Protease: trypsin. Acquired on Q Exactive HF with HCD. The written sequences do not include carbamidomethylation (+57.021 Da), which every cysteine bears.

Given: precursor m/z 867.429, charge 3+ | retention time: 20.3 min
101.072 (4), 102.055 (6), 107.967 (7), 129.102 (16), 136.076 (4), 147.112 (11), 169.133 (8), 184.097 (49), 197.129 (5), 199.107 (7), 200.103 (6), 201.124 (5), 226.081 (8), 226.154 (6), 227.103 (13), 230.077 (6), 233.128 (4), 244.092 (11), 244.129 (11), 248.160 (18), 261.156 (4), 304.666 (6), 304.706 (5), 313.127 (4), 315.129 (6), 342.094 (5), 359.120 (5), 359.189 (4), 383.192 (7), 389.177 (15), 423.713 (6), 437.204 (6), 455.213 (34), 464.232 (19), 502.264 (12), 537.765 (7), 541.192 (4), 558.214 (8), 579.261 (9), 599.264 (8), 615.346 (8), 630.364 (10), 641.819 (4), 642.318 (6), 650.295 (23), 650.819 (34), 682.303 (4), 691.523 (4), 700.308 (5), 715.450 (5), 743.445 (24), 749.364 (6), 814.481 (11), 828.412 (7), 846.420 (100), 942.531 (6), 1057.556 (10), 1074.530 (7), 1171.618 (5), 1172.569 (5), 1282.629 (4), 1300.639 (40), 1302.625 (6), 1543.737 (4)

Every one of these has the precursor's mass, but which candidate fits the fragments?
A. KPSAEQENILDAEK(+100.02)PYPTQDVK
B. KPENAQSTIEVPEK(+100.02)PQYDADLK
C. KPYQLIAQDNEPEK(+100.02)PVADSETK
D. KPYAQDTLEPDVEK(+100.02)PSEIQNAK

C
Number of matched b and y ions: 2 for A, 2 for B, 20 for C and 2 for D.

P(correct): 0.99
Fragment assignments: 846.42 -> y8 | 1300.64 -> b11 | 650.82 -> b11^2 | 455.21 -> int. PEK(+100.02) | 743.45 -> b6 | 650.30 -> y6 | 464.23 -> y4 | 248.16 -> y2 | 129.10 -> y1-18 | 227.10 -> int. EP | 502.26 -> int. PYQL | 244.09 -> int. QD | 814.48 -> b7 | 147.11 -> y1 | 630.36 -> b5 | 1057.56 -> b9 | 579.26 -> y5 | 169.13 -> int. PV-28 | 615.35 -> int. PYQLI | 599.26 -> int. PVADSE | 537.77 -> y9^2 | 199.11 -> int. EP-28 | 383.19 -> int. PVAD | 1074.53 -> y9 | 828.41 -> y8-18 | 315.13 -> int. AQD | 749.36 -> y7 | 200.10 -> int. AQ | 102.06 -> imm E | 230.08 -> int. DN | 642.32 -> b11-17^2 | 942.53 -> b8 | 226.15 -> b2 | 423.71 -> y8^2 | 437.20 -> int. PEK(+100.02)-18 | 359.12 -> int. DNE | 1171.62 -> b10 | 715.45 -> a6 | 197.13 -> int. PV | 641.82 -> b11-18^2 | 101.07 -> imm Q | 136.08 -> imm Y | 1282.63 -> b11-18 | 359.19 -> y3-18 | 1543.74 -> y13